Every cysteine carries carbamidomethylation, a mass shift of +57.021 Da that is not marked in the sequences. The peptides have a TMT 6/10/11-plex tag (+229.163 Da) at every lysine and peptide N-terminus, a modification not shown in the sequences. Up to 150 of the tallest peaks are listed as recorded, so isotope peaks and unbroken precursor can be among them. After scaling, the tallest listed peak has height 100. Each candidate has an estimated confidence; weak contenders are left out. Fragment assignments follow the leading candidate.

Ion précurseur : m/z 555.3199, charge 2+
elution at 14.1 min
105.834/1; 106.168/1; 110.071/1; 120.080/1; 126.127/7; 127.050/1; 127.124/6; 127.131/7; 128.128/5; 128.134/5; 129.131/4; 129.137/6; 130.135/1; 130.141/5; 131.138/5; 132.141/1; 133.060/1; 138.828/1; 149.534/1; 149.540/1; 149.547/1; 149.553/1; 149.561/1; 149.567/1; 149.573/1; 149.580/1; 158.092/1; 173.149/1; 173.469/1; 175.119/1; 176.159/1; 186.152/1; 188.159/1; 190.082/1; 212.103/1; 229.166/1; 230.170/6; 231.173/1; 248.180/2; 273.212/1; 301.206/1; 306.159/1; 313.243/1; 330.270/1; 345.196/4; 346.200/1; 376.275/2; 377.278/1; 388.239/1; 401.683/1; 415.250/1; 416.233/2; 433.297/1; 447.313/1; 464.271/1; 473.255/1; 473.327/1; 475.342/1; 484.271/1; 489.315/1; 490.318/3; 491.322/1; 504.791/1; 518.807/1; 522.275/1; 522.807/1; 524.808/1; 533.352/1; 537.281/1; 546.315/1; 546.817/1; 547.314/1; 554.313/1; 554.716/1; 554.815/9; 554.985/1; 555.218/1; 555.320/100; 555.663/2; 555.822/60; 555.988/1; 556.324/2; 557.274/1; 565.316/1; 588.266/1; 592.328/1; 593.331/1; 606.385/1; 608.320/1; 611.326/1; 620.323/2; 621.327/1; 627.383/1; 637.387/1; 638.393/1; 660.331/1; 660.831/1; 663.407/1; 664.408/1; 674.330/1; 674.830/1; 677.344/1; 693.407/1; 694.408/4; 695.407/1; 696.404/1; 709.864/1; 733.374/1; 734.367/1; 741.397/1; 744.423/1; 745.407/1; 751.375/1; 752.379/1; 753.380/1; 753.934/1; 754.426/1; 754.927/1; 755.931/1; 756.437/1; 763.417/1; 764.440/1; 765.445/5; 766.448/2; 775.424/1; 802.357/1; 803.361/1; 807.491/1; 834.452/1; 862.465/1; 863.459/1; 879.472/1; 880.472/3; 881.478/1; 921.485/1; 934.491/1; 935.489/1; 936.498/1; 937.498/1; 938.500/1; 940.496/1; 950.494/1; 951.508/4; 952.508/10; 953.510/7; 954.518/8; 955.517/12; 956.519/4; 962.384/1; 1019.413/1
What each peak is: 376.275: y1 +K; 433.297: y2 +G; 490.318: y3 +G; 637.387: y4 +F; 694.408: y5 +G; 765.445: y6 +A; 345.196: b1 +D; 416.233: b2 +A; 473.255: b3 +G; 620.323: b4 +F; 677.344: b5 +G; 734.367: b6 +G; 388.239: a2; 592.328: a4; 546.315: prec-18^2+; 555.320: prec^2+; 120.080: immonium F; 230.170: intact tag; 126.127: tag reporter; 127.124: tag reporter; 127.131: tag reporter; 128.128: tag reporter; 128.134: tag reporter; 129.131: tag reporter; 129.137: tag reporter; 130.135: tag reporter; 130.141: tag reporter; 131.138: tag reporter; 132.141: tag reporter 13C; 231.173: intact tag 13C; 346.200: b1 13C; 377.278: y1 13C; 491.322: y3 13C; 546.817: prec-18^2+ 13C; 547.314: prec-18^2+ 13C2; 555.822: prec^2+ 13C; 556.324: prec^2+ 13C2; 593.331: a4 13C; 621.327: b4 13C; 638.393: y4 13C; 695.407: y5 13C; 766.448: y6 13C
Suggested sequence: DAGFGGK
Chance of being right: 99%
Elemental formula: C44[13C]8H82N10[15N]2O14
Calculated mass: 1108.6283 Da
Intensity explained: 72%
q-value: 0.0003
From protein: Phosphoribosylformylglycinamidine synthase (CTHT_0031290, G0S4K1)
Residues: 526-532
Taxon: Chaetomium thermophilum
Observed mass: 1108.625 Da
Stretches of unproven order: none

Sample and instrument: This one is from Thermochaetoides thermophila. The sample: strain: CGMCC 3.17990; material: mycelium; medium: CCM medium; time: 3 days growth; temperature: 30, 50 and 55 °C mixed in one TMT set; fraction: 1. Digestion enzyme: trypsin. The instrument in this experiment was Q Exactive Plus; ions were fragmented by HCD.